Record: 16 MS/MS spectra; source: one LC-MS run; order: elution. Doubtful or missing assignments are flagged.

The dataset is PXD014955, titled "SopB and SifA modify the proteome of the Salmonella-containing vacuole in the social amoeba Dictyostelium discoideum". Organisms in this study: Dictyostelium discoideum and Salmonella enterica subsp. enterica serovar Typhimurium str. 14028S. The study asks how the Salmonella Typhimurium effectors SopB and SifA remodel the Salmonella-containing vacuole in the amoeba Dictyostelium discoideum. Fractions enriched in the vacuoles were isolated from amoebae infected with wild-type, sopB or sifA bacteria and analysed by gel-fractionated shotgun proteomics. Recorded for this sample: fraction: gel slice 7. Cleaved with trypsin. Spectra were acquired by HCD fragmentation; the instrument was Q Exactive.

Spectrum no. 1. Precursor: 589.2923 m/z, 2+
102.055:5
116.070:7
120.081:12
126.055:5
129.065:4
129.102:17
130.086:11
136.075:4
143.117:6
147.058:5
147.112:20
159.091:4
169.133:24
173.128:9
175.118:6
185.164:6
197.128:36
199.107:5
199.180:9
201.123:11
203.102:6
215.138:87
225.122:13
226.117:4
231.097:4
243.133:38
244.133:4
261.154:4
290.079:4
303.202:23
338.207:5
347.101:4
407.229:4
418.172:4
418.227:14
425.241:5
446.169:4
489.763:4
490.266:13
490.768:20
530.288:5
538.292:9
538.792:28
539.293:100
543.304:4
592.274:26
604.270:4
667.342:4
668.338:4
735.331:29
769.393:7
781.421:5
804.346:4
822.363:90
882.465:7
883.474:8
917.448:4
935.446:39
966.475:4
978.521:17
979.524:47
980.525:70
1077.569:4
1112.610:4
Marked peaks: y1+ at 147.112, y3+ at 303.202, y4+ at 418.227, y6+ at 735.331, y7+ at 822.363, y8+ at 935.446, b2+ at 243.133, y1-H2O+ at 129.102, y1-NH3+ at 130.086, y7-H2O+ at 804.346, b2-H2O+ at 225.122, b3-H2O+ at 338.207, b4-H2O+ at 425.241, a1+ at 102.055, a2+ at 215.138
Peptide: ELLSE[Carbamidomethyl]MDGVK
Conf.: 65%
Alternatives: ELLSEM[Carbamidomethyl]DGVK (10%)
The peaks do not settle the modification site.

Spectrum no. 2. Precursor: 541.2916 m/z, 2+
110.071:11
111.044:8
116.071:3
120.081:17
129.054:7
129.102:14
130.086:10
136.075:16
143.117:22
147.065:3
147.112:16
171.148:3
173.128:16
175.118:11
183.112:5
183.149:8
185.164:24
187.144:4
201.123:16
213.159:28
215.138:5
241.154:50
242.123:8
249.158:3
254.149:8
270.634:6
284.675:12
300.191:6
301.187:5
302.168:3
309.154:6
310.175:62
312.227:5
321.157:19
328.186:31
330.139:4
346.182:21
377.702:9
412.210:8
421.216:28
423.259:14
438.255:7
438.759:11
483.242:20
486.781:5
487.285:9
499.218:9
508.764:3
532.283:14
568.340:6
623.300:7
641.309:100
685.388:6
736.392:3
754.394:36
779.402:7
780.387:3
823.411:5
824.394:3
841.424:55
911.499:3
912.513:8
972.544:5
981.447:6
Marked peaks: y1+ at 175.118, y3+ at 346.182, y4+ at 483.242, y5++ at 270.634, y6+ at 641.309, y6++ at 321.157, y7+ at 754.394, y7++ at 377.702, y8+ at 841.424, y8++ at 421.216, b2+ at 241.154, b3+ at 328.186, b7+ at 736.392, y6-H2O+ at 623.300, y8-H2O+ at 823.411, y8-NH3+ at 824.394, y8-H2O++ at 412.210, b3-H2O+ at 310.175, b4-H2O+ at 423.259, a2+ at 213.159, a3+ at 300.191, prec-H2O++ at 532.283, int(LS-CO) at 173.128, int(LS-H2O) at 183.112, int(LT-CO) at 187.144, int(LS) at 201.123, int(LT) at 215.138, int(SLT) at 302.168, imm. H at 110.071
Peptide: [Formyl]-VLSLTGHGNR
Conf.: 80%
Alternatives: none in contention

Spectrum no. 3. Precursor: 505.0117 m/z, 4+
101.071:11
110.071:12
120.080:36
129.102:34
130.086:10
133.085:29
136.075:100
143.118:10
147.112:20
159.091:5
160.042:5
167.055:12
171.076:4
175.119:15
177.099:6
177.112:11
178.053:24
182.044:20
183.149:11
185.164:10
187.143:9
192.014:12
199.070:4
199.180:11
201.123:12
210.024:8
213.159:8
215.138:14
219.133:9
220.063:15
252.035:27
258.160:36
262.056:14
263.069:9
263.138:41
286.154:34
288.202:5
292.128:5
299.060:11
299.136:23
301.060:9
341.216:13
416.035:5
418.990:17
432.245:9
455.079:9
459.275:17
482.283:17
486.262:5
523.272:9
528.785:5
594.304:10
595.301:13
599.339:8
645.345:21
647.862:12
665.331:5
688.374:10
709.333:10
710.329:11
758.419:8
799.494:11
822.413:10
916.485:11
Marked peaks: y1+ at 175.119, y2+ at 288.202, y4+ at 482.283, y5+ at 645.345, y11++ at 599.339, y12++ at 647.862, y12+++ at 432.245, b2+ at 263.069, b2-CH4SO+ at 199.070, imm. H at 110.071, imm. Y at 136.075
Peptide: DM[Oxidation]ETTKPPAISALYGHIR isolated at M+1
Conf.: 98%
Alternatives: none in contention

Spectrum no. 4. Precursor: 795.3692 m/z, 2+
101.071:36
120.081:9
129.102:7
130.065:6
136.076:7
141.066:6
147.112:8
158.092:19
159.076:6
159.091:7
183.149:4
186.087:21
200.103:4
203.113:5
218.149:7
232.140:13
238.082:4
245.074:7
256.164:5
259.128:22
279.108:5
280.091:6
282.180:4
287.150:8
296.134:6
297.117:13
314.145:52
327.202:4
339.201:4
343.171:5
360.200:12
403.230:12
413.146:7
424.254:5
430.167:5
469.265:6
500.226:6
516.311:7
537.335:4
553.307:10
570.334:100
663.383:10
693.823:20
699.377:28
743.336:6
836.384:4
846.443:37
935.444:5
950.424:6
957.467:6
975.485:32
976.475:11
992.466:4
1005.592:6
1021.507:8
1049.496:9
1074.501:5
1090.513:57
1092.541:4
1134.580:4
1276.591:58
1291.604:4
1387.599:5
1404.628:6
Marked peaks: -
Peptide: no confident match

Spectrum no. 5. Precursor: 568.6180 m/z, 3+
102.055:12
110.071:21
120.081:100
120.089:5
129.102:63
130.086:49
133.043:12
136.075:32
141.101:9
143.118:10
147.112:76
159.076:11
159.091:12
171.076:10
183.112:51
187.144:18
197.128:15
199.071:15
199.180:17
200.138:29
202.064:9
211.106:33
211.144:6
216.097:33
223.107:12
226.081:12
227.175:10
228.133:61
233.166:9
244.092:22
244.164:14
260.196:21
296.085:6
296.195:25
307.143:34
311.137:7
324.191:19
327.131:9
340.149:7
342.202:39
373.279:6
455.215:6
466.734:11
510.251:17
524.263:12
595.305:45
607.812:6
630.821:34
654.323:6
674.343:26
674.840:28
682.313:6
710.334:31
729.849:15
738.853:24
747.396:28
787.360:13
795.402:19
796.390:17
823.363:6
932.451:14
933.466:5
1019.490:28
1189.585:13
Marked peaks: y1+ at 147.112, y2+ at 260.196, y5+ at 682.313, y6+ at 795.402, y7+ at 932.451, y7++ at 466.734, y8+ at 1019.490, y8++ at 510.251, y10+ at 1189.585, y10++ at 595.305, y11++ at 630.821, y12++ at 674.343, y13++ at 738.853, b2+ at 228.133, y1-H2O+ at 129.102, y1-NH3+ at 130.086, y13-H2O++ at 729.849, y14-NH3++ at 787.360, b2-NH3+ at 211.106, b3-NH3+ at 340.149, a2+ at 200.138, int(SA) at 159.076, int(SAG) at 216.097, int(NE-H2O) at 226.081, int(NE) at 244.092, imm. E at 102.055, imm. H at 110.071, imm. F at 120.081, imm. C(cam) at 133.043, y12++ 13C at 674.840
Peptide: LNESAGLSHLC[Carbamidomethyl]S[Formyl]FIK
Conf.: 85%
Alternatives: none in contention

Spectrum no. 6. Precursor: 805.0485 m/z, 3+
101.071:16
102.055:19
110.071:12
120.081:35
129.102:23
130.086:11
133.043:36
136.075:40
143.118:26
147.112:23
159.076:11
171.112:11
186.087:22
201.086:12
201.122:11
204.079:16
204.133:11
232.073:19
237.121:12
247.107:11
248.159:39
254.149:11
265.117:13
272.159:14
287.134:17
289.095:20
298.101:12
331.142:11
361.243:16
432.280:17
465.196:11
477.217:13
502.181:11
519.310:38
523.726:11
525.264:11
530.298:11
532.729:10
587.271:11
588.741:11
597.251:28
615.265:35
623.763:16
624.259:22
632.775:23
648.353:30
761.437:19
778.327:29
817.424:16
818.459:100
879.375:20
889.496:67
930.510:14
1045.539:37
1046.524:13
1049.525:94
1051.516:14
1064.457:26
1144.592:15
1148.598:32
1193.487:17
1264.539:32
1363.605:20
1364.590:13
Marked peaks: y1+ at 147.112, y2+ at 248.159, y3+ at 361.243, y4+ at 432.280, y5+ at 519.310, y6+ at 648.353, y7+ at 761.437, y8+ at 818.459, y9+ at 889.496, y10+ at 1049.525, y10++ at 525.264, y11+ at 1148.598, b4+ at 502.181, b5+ at 615.265, b6+ at 778.327, b7+ at 879.375, b9+ at 1064.457, b9++ at 532.729, b10+ at 1193.487, b10++ at 597.251, b11+ at 1264.539, b11++ at 632.775, b12+ at 1363.605, y1-H2O+ at 129.102, y1-NH3+ at 130.086, b9-H2O++ at 523.726, b10-NH3++ at 588.741, b11-H2O++ at 623.763, b11-NH3++ at 624.259, a5+ at 587.271, int(AV-CO) at 143.118, int(TG) at 159.076, int(AV) at 171.112, int(GQ) at 186.087, int(EA) at 201.086, int(C[Carbamidomethyl]A-CO) at 204.079, int(C[Carbamidomethyl]A) at 232.073, int(YT-CO) at 237.121, int(YT-H2O) at 247.107, int(SAI-H2O) at 254.149, int(YT) at 265.117, int(SAI) at 272.159, int(TGQ) at 287.134, int(C[Carbamidomethyl]AG) at 289.095, int(AVC[Carbamidomethyl]) at 331.142, imm. Q at 101.071, imm. E at 102.055, imm. H at 110.071, imm. F at 120.081, imm. C(cam) at 133.043, imm. Y at 136.075
Peptide: GFC[Carbamidomethyl]HLYTGQEAVC[Carbamidomethyl]AGLESAITK isolated at M+1
Conf.: 99%
Alternatives: none in contention

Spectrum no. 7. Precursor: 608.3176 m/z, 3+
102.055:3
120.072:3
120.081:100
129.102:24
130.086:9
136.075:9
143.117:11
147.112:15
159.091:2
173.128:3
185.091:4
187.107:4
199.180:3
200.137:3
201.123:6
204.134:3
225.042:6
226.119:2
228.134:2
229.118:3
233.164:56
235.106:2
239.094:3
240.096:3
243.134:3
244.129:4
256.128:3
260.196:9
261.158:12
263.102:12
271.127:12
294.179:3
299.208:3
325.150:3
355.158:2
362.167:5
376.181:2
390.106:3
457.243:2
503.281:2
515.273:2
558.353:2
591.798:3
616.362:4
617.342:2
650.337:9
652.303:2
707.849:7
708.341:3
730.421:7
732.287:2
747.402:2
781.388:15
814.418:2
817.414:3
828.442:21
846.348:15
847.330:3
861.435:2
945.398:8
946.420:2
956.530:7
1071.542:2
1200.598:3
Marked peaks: y1+ at 147.112, y2+ at 260.196, y4+ at 503.281, y5+ at 616.362, y7+ at 828.442, y8+ at 956.530, y10+ at 1200.598, y11++ at 650.337, y12++ at 707.849, y13++ at 781.388, b2+ at 261.158, y1-H2O+ at 129.102, y1-NH3+ at 130.086, y4-H2O++ at 243.134, y10-H2O++ at 591.798, b12-H2O++ at 708.341, a2+ at 233.164, int(IN-CO) at 200.137, int(VE-CO) at 201.123, int(IN) at 228.134, int(VE) at 229.118, int(FD-CO) at 235.106, int(DK) at 244.129, int(FD) at 263.102, int(FDV) at 362.167, int(LFD) at 376.181, imm. E at 102.055, imm. F at 120.081
Peptide: FLFDVEDKPDINEIK isolated at M+1
Conf.: 99%
Alternatives: none in contention

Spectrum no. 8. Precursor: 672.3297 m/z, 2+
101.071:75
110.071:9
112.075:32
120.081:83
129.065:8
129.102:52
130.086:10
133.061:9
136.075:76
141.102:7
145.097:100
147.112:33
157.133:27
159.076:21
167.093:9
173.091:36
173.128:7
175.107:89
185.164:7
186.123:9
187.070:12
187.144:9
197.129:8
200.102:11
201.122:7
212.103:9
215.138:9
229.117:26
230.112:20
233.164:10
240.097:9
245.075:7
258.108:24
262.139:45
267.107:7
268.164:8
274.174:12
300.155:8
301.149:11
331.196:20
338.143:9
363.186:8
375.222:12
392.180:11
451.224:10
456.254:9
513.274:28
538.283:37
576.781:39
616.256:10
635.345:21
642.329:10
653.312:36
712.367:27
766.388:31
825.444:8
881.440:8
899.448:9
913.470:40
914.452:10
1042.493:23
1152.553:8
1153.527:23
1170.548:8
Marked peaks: y1+ at 147.112, y2+ at 262.139, y3+ at 375.222, y4+ at 538.283, y5+ at 653.312, y6+ at 766.388, y7+ at 913.470, y8+ at 1042.493, y9+ at 1170.548, b2+ at 173.091, b3+ at 301.149, y1-H2O+ at 129.102, y1-NH3+ at 130.086, y9-H2O+ at 1152.553, y9-NH3+ at 1153.527, y9-H2O++ at 576.781, a2+ at 145.097, int(AQ) at 200.102, int(LD-CO) at 201.122, int(LD) at 229.117, int(QE-CO) at 230.112, int(QE-H2O) at 240.097, int(QE) at 258.108, int(LDY) at 392.180, imm. Q at 101.071, imm. F at 120.081, imm. Y at 136.075
Peptide: TAQEFLDYLDK isolated at M+1
Conf.: 99%
Alternatives: none in contention

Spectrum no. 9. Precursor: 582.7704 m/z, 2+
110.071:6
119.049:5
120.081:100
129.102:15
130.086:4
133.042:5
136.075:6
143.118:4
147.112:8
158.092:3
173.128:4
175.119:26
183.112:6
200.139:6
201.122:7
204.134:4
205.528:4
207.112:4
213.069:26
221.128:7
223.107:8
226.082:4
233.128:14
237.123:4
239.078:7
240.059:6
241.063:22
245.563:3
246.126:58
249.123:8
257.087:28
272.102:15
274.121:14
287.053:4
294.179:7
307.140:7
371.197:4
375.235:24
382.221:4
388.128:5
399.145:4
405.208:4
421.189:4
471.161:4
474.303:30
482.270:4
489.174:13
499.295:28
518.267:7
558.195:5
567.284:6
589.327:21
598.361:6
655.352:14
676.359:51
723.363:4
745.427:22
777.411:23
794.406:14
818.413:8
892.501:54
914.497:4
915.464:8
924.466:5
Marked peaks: y1+ at 175.119, y3+ at 375.235, y4+ at 474.303, y5+ at 589.327, y6+ at 676.359, y7+ at 777.411, y8+ at 924.466, b2+ at 241.063, b3+ at 388.128, b4+ at 489.174, y1-NH3+ at 158.092, b4-H2O+ at 471.161, b5-H2O+ at 558.195, a2+ at 213.069, int(SI-CO) at 173.128, int(SI-H2O) at 183.112, int(SI) at 201.122, int(FT-CO) at 221.128, int(FT) at 249.123, imm. F at 120.081
Peptide: C[Pyro-carbamidomethyl]PFTSDVSIR
Conf.: 75%
Alternatives: none in contention

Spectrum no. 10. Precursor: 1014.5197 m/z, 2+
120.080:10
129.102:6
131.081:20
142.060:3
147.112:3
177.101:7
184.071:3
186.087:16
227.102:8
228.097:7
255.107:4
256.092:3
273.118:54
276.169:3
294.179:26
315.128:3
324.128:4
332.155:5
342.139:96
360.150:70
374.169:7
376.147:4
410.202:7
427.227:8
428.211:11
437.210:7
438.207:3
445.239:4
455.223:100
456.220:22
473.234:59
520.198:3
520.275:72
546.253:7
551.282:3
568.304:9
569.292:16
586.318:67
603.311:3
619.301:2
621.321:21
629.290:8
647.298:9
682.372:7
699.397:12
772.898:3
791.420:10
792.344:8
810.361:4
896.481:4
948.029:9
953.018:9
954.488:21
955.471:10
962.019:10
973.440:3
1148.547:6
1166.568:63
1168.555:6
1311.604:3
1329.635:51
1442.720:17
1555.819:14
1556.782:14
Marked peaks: y1+ at 147.112, y2+ at 294.179, y4+ at 520.275, y5+ at 621.321, y7+ at 791.420, y8+ at 954.488, y10+ at 1166.568, y11+ at 1329.635, y12+ at 1442.720, b2+ at 273.118, b3+ at 360.150, b4+ at 473.234, b5+ at 586.318, b6+ at 699.397, y1-H2O+ at 129.102, y2-H2O+ at 276.169, y5-H2O+ at 603.311, y10-H2O+ at 1148.547, b2-H2O+ at 255.107, b2-NH3+ at 256.092, b3-H2O+ at 342.139, b4-H2O+ at 455.223, b5-H2O+ at 568.304, b5-NH3+ at 569.292, b6-NH3+ at 682.372, a1+ at 131.081, a3+ at 332.155, a4+ at 445.239, int(PE) at 227.102, int(PEF) at 374.169, int(YPD) at 376.147, int(PDYGL) at 546.253, int(PDYGLT) at 647.298, imm. F at 120.080
Peptide: [Carbamidomethyl]-TNSILIYPDYGLTPEFK
Conf.: 70%
Alternatives: none in contention

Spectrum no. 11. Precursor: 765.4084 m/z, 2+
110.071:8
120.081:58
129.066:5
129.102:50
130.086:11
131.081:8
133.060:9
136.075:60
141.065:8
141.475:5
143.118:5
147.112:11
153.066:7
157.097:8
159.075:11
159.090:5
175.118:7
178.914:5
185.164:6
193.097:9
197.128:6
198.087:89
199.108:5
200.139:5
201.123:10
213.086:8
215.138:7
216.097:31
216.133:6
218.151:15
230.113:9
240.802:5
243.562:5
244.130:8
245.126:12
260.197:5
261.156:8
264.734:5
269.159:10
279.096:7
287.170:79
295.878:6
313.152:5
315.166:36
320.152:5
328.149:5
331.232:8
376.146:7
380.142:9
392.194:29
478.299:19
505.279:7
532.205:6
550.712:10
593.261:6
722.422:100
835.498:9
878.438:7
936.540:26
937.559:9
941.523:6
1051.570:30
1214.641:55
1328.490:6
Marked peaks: y1+ at 147.112, y2+ at 218.151, y3+ at 331.232, y4+ at 478.299, y6+ at 722.422, y7+ at 835.498, y8+ at 936.540, y9+ at 1051.570, y10+ at 1214.641, b2+ at 159.075, b3+ at 216.097, b4+ at 315.166, b6+ at 593.261, y1-H2O+ at 129.102, y1-NH3+ at 130.086, y2-H2O+ at 200.139, y2-NH3+ at 201.123, b2-H2O+ at 141.065, b3-H2O+ at 198.087, a2+ at 131.081, a4+ at 287.170, int(GV) at 157.097, int(TL-H2O) at 197.128, int(TL) at 215.138, int(SGV) at 244.130, int(PF) at 245.126, int(FL) at 261.156, int(YD) at 279.096, int(YDT) at 380.142, int(PFF) at 392.194, int(LPFF) at 505.279, imm. F at 120.081, imm. Y at 136.075
Peptide: ASGVYDTLPFFLAK isolated at M+1
Conf.: 99%
Alternatives: none in contention

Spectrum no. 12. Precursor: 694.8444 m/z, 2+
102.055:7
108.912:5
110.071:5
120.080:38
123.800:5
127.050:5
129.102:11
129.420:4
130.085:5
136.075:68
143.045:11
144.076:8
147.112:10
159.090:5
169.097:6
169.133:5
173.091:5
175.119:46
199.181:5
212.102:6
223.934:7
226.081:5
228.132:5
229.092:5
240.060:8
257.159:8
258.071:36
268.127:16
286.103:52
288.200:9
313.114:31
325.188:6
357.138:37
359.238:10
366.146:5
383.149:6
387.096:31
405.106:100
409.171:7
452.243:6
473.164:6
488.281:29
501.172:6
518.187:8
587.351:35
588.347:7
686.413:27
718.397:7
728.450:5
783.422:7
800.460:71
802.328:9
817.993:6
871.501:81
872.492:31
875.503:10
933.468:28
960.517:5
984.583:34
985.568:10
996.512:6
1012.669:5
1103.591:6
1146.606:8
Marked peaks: y1+ at 175.119, y2+ at 288.200, y3+ at 359.238, y4+ at 488.281, y5+ at 587.351, y6+ at 686.413, y7+ at 800.460, y8+ at 871.501, y9+ at 984.583, b2+ at 258.071, b3+ at 405.106, b4+ at 518.187, b7+ at 802.328, y7-NH3+ at 783.422, b2-H2O+ at 240.060, b3-H2O+ at 387.096, b4-NH3+ at 501.172, imm. E at 102.055
Peptide: [Formyl]-DNM[Oxidation]LANVVEALR
Conf.: 80%
Alternatives: none in contention

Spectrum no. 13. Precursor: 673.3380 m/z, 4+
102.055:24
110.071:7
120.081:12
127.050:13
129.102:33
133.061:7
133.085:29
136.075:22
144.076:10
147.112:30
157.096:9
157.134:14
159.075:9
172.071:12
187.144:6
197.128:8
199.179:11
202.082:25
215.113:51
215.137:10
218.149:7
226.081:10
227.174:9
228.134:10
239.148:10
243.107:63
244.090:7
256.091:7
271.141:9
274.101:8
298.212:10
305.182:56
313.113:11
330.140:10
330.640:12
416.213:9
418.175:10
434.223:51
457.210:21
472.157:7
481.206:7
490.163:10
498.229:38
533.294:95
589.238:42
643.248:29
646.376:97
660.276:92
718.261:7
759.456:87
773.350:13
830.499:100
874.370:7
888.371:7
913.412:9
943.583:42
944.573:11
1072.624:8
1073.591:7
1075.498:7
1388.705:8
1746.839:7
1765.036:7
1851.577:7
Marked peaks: y1+ at 147.112, y2+ at 218.149, y3+ at 305.182, y4+ at 434.223, y5+ at 533.294, y6+ at 646.376, y7+ at 759.456, y8+ at 830.499, y9+ at 943.583, y10+ at 1072.624, y13+ at 1388.705, b1+ at 172.071, b2+ at 243.107, b3+ at 330.140, b4+ at 490.163, b5+ at 589.238, b6+ at 660.276, b7+ at 773.350, y1-H2O+ at 129.102, y4-H2O+ at 416.213, b2-NH3+ at 226.081, b3-NH3+ at 313.113, b4-H2O+ at 472.157, b6-NH3+ at 643.248, b9-H2O+ at 913.412, a1+ at 144.076, a2+ at 215.113, int(GV) at 157.096, int(AS) at 159.075, int(LT-CO) at 187.144, int(LT-H2O) at 197.128, int(LL-CO) at 199.179, int(NS) at 202.082, int(LT) at 215.137, int(LL) at 227.174, int(NE) at 244.090, int(SAD-H2O) at 256.091, int(GVN) at 271.141, int(SAD) at 274.101, int(LAL) at 298.212, int(ASC[Carbamidomethyl]V) at 418.175, imm. E at 102.055
Peptide: [Carbamidomethyl]-NASC[Carbamidomethyl]VALTGVNSADSNELALLVESAK
Conf.: 85%
Alternatives: none in contention

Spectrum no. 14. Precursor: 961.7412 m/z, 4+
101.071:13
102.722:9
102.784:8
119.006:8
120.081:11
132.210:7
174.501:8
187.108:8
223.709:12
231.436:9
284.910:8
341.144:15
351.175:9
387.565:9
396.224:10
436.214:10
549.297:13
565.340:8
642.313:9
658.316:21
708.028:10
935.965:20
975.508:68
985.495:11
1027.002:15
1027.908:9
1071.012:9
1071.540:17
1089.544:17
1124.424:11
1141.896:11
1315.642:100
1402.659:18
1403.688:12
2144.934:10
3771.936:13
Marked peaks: y4+ at 436.214, y5+ at 549.297, y9+ at 975.508, y10+ at 1089.544, y12+ at 1315.642, y12++ at 658.316, y13+ at 1402.659, y36+ at 3771.936, b4+ at 396.224, b18++ at 935.965, b19++ at 985.495, y10-H2O+ at 1071.540, b6-H2O+ at 642.313, b20-H2O++ at 1027.002, b21-NH3++ at 1071.012, int(VS) at 187.108, int(PEN) at 341.144, imm. Q at 101.071, imm. F at 120.081
Peptide: APQVTYLEVGSLVGHN[Deamidated]GFVTSIAVSPENPDTIISSSR isolated at M+1
Conf.: 90%
Alternatives: none in contention

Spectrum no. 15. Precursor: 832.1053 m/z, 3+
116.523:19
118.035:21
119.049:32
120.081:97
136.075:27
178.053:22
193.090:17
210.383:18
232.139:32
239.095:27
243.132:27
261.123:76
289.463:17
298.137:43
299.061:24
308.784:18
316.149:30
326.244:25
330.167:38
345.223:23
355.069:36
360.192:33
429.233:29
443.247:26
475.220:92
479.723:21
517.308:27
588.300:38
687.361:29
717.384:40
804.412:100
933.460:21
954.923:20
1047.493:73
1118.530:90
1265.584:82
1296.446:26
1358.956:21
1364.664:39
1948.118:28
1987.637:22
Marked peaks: y2+ at 232.139, y3+ at 345.223, y5+ at 517.308, y7+ at 717.384, y8+ at 804.412, y9+ at 933.460, y10+ at 1047.493, y11+ at 1118.530, y12+ at 1265.584, y13+ at 1364.664, b3+ at 316.149, b4+ at 429.233, b3-H2O+ at 298.137, int(EL) at 243.132, int(PY) at 261.123, int(SEL) at 330.167, int(PYV) at 360.192, int(SELL) at 443.247, int(PYVDI) at 588.300, imm. F at 120.081, imm. Y at 136.075
Peptide: VSELLPYVDIVFANESEAATLGR isolated at M+1
Conf.: 99%
Alternatives: none in contention

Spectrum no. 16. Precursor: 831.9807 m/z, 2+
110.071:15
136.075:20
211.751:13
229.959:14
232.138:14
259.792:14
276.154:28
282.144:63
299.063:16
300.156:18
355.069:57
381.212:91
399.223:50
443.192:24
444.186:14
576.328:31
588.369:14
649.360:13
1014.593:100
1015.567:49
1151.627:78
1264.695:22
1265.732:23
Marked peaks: y2+ at 232.138, y9+ at 1014.593, y10++ at 576.328, b3+ at 300.156, b4+ at 399.223, b6+ at 649.360, b3-H2O+ at 282.144, b4-H2O+ at 381.212, imm. H at 110.071
Peptide: [Formyl]-GLTVLHSLQLLVEGR
Conf.: 35%
Alternatives: none in contention